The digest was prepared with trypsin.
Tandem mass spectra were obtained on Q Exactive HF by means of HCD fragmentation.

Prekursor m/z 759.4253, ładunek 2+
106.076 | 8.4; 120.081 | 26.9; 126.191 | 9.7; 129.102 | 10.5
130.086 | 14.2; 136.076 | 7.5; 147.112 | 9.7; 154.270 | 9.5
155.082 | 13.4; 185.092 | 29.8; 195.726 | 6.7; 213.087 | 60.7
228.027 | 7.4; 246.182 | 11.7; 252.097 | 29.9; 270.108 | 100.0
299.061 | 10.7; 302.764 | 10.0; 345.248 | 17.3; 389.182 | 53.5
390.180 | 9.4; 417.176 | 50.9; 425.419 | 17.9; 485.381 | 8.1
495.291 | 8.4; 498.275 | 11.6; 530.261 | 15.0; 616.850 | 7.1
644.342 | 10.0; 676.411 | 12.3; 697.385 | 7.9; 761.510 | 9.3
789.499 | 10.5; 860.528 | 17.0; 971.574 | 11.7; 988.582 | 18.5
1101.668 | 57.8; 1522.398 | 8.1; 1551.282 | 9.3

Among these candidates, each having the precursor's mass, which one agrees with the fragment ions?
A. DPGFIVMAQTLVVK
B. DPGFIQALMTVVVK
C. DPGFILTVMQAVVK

The peptide is DPGFIQALMTVVVK (B).

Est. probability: 0.99
Peak annotations:
m/z 147.112: y1+ +K
m/z 246.182: y2+ +V
m/z 345.248: y3+ +V
m/z 676.411: y6+ +MTV
m/z 789.499: y7+ +L
m/z 860.528: y8+ +A
m/z 988.582: y9+ +Q
m/z 1101.668: y10+ +I
m/z 213.087: b2+ +DP
m/z 270.108: b3+ +G
m/z 417.176: b4+ +F
m/z 530.261: b5+ +I
m/z 129.102: y1-H2O+
m/z 130.086: y1-NH3+
m/z 971.574: y9-NH3+
m/z 252.097: b3-H2O+
m/z 185.092: a2+
m/z 389.182: a4+
m/z 155.082: int PG
m/z 120.081: immonium F